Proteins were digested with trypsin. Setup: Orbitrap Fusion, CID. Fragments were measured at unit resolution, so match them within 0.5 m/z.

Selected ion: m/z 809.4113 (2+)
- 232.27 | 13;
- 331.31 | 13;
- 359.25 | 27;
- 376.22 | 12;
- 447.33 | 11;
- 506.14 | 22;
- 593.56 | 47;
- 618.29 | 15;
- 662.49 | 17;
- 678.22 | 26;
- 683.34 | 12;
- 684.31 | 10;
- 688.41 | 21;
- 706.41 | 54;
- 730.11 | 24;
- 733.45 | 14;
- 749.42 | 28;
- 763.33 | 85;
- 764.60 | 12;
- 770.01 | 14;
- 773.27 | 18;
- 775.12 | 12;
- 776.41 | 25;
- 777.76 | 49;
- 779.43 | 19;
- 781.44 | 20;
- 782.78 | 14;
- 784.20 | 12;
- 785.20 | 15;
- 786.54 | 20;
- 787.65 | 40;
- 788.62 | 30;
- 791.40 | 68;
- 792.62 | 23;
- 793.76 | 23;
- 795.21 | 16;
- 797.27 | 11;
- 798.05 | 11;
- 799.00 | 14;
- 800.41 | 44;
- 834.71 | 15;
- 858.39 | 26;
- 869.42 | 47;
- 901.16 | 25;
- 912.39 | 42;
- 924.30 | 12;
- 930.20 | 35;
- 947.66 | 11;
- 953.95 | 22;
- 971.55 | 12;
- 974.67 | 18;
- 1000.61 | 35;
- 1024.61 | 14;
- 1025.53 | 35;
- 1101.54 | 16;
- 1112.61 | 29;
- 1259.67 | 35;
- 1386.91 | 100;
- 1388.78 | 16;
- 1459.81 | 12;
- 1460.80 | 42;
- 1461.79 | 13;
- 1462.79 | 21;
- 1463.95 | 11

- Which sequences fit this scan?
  {"[+229.1629]-EFSIYMTK[+42.0106]DGR": "99%"}

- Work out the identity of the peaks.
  {"y2": 232.27, "a1": 331.31, "b1": 359.25, "b3": 593.56, "y5": 618.29, "b4-H2O": 688.41, "b4": 706.41, "y6": 749.42, "precursor-H2O^2": 800.41, "b5": 869.42, "y7": 912.39, "b6": 1000.61, "y8": 1025.53, "b7": 1101.54, "y9": 1112.61, "y10": 1259.67, "b9": 1386.91}